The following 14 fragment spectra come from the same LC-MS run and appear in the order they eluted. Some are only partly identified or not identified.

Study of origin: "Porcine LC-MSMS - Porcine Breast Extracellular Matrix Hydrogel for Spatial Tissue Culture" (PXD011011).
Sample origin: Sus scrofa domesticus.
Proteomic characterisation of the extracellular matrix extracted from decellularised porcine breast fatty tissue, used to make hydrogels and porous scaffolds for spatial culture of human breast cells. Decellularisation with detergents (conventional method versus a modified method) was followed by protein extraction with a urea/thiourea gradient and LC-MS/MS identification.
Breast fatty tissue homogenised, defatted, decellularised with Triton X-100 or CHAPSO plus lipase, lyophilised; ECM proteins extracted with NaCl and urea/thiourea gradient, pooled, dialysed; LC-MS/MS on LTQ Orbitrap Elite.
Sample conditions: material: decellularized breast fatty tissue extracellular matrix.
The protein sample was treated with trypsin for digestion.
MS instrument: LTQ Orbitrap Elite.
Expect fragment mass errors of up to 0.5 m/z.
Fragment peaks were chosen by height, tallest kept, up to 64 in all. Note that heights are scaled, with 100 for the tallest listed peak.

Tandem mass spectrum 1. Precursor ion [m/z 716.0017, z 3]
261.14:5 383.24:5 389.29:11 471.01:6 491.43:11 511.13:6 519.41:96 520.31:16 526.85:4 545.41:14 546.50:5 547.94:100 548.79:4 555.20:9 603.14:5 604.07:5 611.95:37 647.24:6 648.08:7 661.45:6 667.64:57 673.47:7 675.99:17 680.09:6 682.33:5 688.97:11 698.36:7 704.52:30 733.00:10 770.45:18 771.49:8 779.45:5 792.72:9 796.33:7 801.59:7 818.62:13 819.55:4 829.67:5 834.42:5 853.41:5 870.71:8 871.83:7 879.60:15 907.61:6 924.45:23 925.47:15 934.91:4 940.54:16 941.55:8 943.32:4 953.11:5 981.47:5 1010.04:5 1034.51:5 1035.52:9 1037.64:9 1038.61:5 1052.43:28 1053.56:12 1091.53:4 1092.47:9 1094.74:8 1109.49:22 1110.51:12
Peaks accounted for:
261.14,y3 +GGK
389.29,y4 +Q
545.41,y6 +GV
673.47,y7 +Q
770.45,y8 +P
940.54,y10 +P[Oxidation]G
1037.64,y11 +P
519.41,y11 2+
1094.74,y12 +G
547.94,y12 2+
611.95,y13 2+ +Q
675.99,y15 2+ +GA
733.00,y16 2+ +N
818.62,y18 2+ +GN
953.11,y21 2+ +GPD
511.13,b6
682.33,b8 +GN
796.33,b9 +N
853.41,b10 +G
1052.43,b12 +AQ
526.85,b12 2+
1109.49,b13 +G
555.20,b13 2+
688.97,b16 2+ +PP[Oxidation]G
801.59,b18 2+ +PQ
879.60,b20 2+ +GV
1034.51,b12-H2O
1035.52,b12-NH3
1091.53,b13-H2O
1092.47,b13-NH3
870.71,b20-H2O 2+
924.45,b11 or y20 2+
546.50,y6 isotope
771.49,y8 isotope
941.55,y10 isotope
1038.61,y11 isotope
1053.56,b12 isotope
1110.51,b13 isotope
Matches:
* GAP[Oxidation]GPDGNNGAQGPP[Oxidation]GPQGVQGGK, 0.70
* something unlisted, 0.30

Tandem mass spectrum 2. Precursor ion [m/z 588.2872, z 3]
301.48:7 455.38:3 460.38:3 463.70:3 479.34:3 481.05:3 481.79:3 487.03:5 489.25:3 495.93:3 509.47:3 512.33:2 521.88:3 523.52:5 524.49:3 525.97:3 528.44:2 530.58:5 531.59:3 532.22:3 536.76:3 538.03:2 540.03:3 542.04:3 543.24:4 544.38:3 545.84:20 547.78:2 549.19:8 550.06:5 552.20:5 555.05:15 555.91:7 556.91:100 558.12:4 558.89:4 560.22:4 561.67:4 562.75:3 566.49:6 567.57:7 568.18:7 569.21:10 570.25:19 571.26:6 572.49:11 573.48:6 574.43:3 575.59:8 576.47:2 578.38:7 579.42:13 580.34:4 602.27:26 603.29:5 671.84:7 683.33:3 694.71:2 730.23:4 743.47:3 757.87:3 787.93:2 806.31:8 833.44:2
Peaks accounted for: nothing assigned
Matches: unidentified

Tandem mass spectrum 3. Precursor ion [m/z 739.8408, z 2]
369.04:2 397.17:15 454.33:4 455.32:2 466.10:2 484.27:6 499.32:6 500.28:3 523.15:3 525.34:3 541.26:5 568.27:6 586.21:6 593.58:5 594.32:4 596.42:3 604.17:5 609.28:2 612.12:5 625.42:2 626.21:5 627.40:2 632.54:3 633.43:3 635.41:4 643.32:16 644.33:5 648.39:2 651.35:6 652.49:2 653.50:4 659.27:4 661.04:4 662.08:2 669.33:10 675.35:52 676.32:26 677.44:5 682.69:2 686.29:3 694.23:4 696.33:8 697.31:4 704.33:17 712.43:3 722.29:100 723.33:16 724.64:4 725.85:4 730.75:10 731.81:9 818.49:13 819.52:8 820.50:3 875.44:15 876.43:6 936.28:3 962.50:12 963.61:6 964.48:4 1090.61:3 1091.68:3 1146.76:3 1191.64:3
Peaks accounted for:
818.49,y8
875.44,y9 +G
962.50,y10 +S
1090.61,y12 +GA
1191.64,y13 +T
604.17,b7
704.33,y7-NH3
499.32,b6-H2O
586.21,b7-H2O
643.32,b8-H2O
730.75,precursor-H2O 2+
500.28,b6-H2O isotope
644.33,b8-H2O isotope
819.52,y8 isotope
876.43,y9 isotope
963.61,y10 isotope
Matches:
* TGETGASGPP[Oxidation]GFAGEK, 0.35
* something unlisted, 0.65

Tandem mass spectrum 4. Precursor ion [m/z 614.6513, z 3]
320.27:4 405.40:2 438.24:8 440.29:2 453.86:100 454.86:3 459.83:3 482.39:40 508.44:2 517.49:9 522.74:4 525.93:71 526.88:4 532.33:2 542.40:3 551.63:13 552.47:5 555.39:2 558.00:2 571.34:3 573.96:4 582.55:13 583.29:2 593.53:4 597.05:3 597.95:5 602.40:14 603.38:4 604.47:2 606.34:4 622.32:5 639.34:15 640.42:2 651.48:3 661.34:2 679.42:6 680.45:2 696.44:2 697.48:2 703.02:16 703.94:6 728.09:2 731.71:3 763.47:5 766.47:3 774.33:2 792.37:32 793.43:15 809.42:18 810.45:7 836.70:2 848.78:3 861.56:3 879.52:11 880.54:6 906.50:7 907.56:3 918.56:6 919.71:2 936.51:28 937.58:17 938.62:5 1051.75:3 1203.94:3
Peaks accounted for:
542.40,y6
639.34,y7 +P
696.44,y8 +G
809.42,y9 +P[Oxidation]
906.50,y10 +P
453.86,y10 2+
482.39,y11 2+ +G
525.93,y12 2+ +S
582.55,y13 2+ +I
703.02,y16 2+ +PSG
438.24,b5
792.37,b9
879.52,b10 +S
440.29,b10 2+
936.51,b11 +G
517.49,b12 2+ +P
661.34,b8-H2O
640.42,y7 isotope
793.43,b9 isotope
810.45,y9 isotope
880.54,b10 isotope
907.56,y10 isotope
937.58,b11 isotope
Matches:
* IGPP[Oxidation]GPSGISGPP[Oxidation]GPP[Oxidation]GPAGK, 0.60
* IGPP[Oxidation]GPSGISGPP[Oxidation]GPPGP[Oxidation]AGK, 0.05
* something unlisted, 0.35

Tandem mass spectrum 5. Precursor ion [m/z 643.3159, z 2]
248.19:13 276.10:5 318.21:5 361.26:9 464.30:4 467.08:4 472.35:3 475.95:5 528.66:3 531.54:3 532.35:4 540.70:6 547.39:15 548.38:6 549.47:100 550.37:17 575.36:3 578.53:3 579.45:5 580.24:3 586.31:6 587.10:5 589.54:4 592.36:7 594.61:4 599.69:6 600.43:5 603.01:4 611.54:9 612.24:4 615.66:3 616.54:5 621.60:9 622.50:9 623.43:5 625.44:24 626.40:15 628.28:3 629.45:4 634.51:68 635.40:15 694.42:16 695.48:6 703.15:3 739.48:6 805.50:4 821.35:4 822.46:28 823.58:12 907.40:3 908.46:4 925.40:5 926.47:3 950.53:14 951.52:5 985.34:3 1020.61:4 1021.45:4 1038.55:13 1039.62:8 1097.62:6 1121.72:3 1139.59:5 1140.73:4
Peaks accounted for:
248.19,y2 +TK
361.26,y3 +I
547.39,y4 +W
694.42,y5 +M[Oxidation]
822.46,y6 +Q
950.53,y7 +Q
1097.62,y8 +F
549.47,y8 2+
464.30,b4
592.36,b5 +Q
739.48,b6 +M[Oxidation]
925.40,b7 +W
1038.55,b8 +I
1139.59,b9 +T
805.50,y6-NH3
318.21,b3-H2O
575.36,b5-NH3
907.40,b7-H2O
908.46,b7-NH3
1020.61,b8-H2O
1021.45,b8-NH3
634.51,precursor-H2O 2+
548.38,y4 isotope
695.48,y5 isotope
823.58,y6 isotope
926.47,b7 isotope
951.52,y7 isotope
1039.62,b8 isotope
1140.73,b9 isotope
Matches:
* STFQQM[Oxidation]WITK, 0.99

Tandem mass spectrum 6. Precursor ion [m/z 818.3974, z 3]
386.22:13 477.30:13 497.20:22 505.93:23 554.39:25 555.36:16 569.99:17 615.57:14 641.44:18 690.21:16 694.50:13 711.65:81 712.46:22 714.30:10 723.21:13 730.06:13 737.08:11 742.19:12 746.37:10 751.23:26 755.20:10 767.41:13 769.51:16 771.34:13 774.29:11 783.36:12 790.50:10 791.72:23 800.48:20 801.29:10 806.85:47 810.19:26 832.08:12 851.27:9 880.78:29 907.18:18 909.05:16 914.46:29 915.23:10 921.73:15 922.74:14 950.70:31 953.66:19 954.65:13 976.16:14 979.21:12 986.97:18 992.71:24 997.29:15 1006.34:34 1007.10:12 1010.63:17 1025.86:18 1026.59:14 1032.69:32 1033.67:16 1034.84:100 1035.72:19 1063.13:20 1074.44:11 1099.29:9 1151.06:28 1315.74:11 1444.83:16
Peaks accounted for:
497.20,y5
554.39,y6 +G
641.44,y7 +S
769.51,y9 +GA
953.66,y11 +PS
477.30,y11 2+
1010.63,y12 +G
505.93,y12 2+
569.99,y13 2+ +Q
711.65,y16 2+ +PGE
755.20,y17 2+ +S
783.36,y18 2+ +G
832.08,y19 2+ +P
880.78,y20 2+ +P
909.05,y21 2+ +G
1006.34,y23 2+ +PP
1034.84,y24 2+ +G
386.22,b4
1032.69,b12
1315.74,b15 +PGE
751.23,b17 2+ +QG
907.18,b21 2+
950.70,b22 2+ +S
979.21,b23 2+ +G
1063.13,b25 2+ +PA
742.19,b17-H2O 2+
790.50,b18-H2O 2+
694.50,b8 or y8-H2O
954.65,y11 isotope
1033.67,b12 isotope
Matches:
* SGLQGPPGPPGSPGEQGPSGASGPAGPR, 0.99

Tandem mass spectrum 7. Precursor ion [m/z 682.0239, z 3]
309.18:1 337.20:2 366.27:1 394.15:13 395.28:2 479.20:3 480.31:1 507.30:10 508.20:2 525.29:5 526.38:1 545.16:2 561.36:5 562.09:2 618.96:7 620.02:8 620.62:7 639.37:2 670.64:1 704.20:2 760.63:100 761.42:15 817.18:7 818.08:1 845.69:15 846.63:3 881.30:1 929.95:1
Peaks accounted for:
561.36,y12 2+
618.96,y13 2+ +D
704.20,y15 2+ +GI
760.63,y16 2+ +P[Oxidation]
817.18,y17 2+ +L
845.69,y18 2+ +G
525.29,b6
394.15,b5-H2O
507.30,b6-H2O or y16 3+
395.28,b5-H2O isotope
526.38,b6 isotope
Matches:
* EGPAGLP[Oxidation]GIDGRP[Oxidation]GPIGPAGAR, 0.30
* EGPAGLP[Oxidation]GIDGRPGPIGP[Oxidation]AGAR, 0.05
* something unlisted, 0.65

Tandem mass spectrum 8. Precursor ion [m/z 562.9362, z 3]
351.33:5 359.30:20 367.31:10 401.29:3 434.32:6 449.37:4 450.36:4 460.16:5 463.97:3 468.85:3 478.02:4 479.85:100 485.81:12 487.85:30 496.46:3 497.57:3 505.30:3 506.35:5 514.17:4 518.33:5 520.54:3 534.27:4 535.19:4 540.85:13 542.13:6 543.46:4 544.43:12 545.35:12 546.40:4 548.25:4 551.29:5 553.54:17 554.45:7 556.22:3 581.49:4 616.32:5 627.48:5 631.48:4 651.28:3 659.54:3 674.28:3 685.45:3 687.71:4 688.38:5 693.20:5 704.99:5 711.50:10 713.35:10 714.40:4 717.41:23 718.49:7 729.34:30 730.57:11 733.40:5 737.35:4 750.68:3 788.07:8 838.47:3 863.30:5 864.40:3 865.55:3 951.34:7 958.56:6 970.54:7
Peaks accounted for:
434.32,y4
717.41,y7 +P[Oxidation]GL
359.30,y7 2+
958.56,y10 +P[Oxidation]GA
479.85,y10 2+
616.32,b7
729.34,b8 +I
970.54,b11 +P[Oxidation]GA
485.81,b11 2+
718.49,y7 isotope
Matches:
* GEMGP[Oxidation]AGIP[Oxidation]GAP[Oxidation]GLMGAR, 0.20
* GEM[Oxidation]GPAGIP[Oxidation]GAP[Oxidation]GLMGAR, 0.15
* something unlisted, 0.65

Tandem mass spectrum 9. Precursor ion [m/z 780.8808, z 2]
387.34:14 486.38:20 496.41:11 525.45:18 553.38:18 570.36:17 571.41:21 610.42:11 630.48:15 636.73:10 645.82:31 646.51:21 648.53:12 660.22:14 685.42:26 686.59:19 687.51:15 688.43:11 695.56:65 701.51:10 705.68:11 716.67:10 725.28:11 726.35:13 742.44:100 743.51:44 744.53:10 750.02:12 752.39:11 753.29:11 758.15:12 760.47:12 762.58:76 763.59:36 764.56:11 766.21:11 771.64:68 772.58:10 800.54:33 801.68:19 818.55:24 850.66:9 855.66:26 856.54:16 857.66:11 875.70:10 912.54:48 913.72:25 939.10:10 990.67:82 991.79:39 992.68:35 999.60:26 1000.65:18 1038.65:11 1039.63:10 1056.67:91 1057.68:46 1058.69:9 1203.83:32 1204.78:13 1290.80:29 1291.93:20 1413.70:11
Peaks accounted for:
525.45,y4
685.42,y5 +C[Carbamidomethyl]
742.44,y6 +G
855.66,y7 +L
912.54,y8 +G
999.60,y9 +S
1056.67,y10 +G
1203.83,y11 +F
1290.80,y12 +S
645.82,y12 2+
695.56,y13 2+ +V
648.53,b7
818.55,b9 +GL
875.70,b10 +G
1413.70,b14
486.38,b5-H2O
630.48,b7-H2O
800.54,b9-H2O
771.64,precursor-H2O 2+
743.51,y6 isotope
801.68,b9-H2O isotope
856.54,y7 isotope
913.72,y8 isotope
1000.65,y9 isotope
1057.68,y10 isotope
1204.78,y11 isotope
1291.93,y12 isotope
Matches:
* GIVSFGSGLGC[Carbamidomethyl]NTYK via the M+1 peak, 0.99

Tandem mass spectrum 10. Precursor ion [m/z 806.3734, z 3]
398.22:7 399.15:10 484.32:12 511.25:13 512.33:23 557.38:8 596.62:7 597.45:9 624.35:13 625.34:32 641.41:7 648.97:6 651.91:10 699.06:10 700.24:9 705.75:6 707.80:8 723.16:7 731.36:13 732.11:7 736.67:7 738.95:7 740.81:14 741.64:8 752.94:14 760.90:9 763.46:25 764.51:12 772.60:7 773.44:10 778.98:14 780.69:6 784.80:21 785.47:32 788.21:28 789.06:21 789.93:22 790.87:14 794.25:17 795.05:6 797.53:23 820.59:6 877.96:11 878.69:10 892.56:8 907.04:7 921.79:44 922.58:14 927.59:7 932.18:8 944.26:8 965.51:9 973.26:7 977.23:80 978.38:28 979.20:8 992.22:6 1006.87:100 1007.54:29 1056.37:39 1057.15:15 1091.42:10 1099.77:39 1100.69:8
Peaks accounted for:
557.38,y5
892.56,y8 +TYA
597.45,y11 2+ +TTV
820.59,y15 2+
877.96,y16 2+ +D
921.79,y17 2+ +S
1006.87,y19 2+ +GL
1056.37,y20 2+ +V
1099.77,y21 2+ +S
773.44,y7-H2O
Matches:
* M[Oxidation]ASVGLSDISMDTTVTYATSHGR via the M+1 peak, 0.99

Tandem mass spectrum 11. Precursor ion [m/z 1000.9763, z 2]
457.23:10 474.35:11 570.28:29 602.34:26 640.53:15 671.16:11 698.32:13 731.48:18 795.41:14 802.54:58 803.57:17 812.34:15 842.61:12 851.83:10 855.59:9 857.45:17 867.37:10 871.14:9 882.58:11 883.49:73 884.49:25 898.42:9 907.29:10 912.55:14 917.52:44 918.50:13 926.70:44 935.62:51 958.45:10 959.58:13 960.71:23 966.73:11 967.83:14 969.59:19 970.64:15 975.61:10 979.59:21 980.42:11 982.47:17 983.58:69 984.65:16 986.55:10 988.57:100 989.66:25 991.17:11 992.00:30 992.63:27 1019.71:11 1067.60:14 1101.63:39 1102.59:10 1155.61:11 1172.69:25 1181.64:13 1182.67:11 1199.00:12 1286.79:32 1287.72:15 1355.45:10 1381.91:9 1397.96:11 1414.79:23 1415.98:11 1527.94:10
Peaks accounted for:
602.34,y5
731.48,y6 +E
802.54,y7 +A
917.52,y8 +D
988.57,y9 +A
1101.63,y10 +I
1172.69,y11 +A
1286.79,y12 +N
1414.79,y13 +Q
1527.94,y14 +L
842.61,b15 2+
871.14,b16 2+ +G
935.62,b17 2+ +E
1155.61,y11-NH3
457.23,b4-NH3
570.28,b5-NH3
698.32,b6-NH3
812.34,b7-NH3
883.49,b8-NH3
1067.60,b10-NH3
1181.64,b11-H2O
474.35,y4 or b4
992.00,precursor-H2O 2+
803.57,y7 isotope
884.49,b8-NH3 isotope
918.50,y8 isotope
989.66,y9 isotope
1102.59,y10 isotope
1182.67,b11-H2O isotope
1287.72,y12 isotope
1415.98,y13 isotope
Matches:
* QC[Carbamidomethyl]ANLQNAIADAEQRGEL, 0.99

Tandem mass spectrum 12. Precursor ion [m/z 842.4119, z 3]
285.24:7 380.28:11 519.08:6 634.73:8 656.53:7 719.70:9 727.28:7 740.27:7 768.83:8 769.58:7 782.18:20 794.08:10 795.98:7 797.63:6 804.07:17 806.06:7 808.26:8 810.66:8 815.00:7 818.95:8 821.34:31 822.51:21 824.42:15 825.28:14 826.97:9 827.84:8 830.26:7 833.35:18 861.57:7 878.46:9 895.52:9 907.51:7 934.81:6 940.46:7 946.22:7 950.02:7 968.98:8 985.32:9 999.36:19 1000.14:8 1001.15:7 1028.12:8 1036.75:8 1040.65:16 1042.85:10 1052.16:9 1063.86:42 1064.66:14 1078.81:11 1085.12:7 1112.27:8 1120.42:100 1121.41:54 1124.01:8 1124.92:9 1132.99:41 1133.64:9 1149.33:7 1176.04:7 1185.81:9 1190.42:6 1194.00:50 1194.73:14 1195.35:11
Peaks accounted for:
1036.75,y8
821.34,y13 2+
934.81,y15 2+ +LL
999.36,y16 2+ +E
1063.86,y17 2+ +E
1120.42,y18 2+ +L
1194.00,y19 2+ +F
285.24,b2 +HF
1132.99,b18 2+
1133.64,y9-H2O
380.28,b3-H2O
Matches:
* HFLEELLTTQC[Carbamidomethyl]DRFSQEEIK via the M+2 peak, 0.95

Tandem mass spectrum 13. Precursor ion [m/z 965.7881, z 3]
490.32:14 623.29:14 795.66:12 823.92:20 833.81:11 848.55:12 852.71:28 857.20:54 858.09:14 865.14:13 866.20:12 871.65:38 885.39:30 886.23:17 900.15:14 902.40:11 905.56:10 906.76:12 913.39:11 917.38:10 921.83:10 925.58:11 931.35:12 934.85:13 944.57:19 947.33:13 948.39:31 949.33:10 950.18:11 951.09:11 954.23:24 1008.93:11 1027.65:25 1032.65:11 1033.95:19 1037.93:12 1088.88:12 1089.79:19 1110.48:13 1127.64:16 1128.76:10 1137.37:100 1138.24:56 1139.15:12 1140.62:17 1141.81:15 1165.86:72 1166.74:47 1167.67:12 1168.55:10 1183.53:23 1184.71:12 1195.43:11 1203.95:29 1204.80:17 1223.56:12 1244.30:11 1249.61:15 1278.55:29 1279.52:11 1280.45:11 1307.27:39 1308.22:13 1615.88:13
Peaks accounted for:
490.32,y4
1249.61,y10
1615.88,y14
857.20,y15 2+ +P
885.39,y16 2+ +G
934.85,y17 2+ +V
1088.88,y20 2+ +P[Oxidation]GH
1137.37,y21 2+ +P
1165.86,y22 2+ +G
1278.55,y24 2+ +PQ
852.71,y24 3+
871.65,y25 3+ +G
623.29,b7
1027.65,b11
1183.53,b13 +VG
823.92,b18 2+
1089.79,b22 2+
1203.95,b24 2+ +LD
1184.71,b13 isotope
Matches:
* GPEGPQGPP[Oxidation]GHVGPPGPDEC[Carbamidomethyl]EILDIVMK, 0.35
* something unlisted, 0.65

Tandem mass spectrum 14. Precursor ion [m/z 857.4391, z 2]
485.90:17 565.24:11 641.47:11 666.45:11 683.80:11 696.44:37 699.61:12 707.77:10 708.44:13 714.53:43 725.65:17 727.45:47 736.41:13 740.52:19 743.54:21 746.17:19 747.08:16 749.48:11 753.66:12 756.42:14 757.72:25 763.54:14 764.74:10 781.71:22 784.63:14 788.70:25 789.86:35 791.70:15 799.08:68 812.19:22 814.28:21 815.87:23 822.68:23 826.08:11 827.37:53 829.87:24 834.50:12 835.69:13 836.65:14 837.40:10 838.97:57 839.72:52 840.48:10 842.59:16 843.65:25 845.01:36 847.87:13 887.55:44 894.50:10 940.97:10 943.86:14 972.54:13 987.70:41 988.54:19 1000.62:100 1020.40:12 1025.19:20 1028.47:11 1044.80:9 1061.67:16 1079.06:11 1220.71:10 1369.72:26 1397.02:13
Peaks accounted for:
727.45,y7
887.55,y8 +C[Carbamidomethyl]
1000.62,y9 +L
714.53,b7
987.70,b9 +LC[Carbamidomethyl]
1369.72,b13
696.44,b7-H2O
988.54,b9 isotope
Matches:
* DTTPLSVLC[Carbamidomethyl]GPDIQVV, 0.75
* something unlisted, 0.25